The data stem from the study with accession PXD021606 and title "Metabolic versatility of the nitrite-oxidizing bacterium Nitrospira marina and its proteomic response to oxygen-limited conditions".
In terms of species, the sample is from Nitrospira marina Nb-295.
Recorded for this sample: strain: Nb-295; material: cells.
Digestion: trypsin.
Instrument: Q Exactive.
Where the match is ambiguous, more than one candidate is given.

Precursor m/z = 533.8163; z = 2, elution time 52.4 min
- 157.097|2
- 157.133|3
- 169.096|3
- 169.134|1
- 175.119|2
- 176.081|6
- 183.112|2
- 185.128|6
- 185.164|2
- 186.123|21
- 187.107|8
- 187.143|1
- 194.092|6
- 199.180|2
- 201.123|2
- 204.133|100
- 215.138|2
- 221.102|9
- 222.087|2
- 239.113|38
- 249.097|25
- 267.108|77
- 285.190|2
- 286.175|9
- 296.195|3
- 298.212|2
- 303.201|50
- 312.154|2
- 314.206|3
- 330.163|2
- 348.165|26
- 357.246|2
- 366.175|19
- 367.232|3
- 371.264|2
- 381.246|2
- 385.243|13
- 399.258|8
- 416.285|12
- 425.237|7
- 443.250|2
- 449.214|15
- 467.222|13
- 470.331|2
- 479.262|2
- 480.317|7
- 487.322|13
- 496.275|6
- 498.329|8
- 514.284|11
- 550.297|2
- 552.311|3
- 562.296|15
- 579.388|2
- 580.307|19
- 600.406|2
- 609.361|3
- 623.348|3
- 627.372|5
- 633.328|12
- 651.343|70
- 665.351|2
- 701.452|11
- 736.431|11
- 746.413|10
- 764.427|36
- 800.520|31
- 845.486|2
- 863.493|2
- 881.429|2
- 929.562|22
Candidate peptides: not identified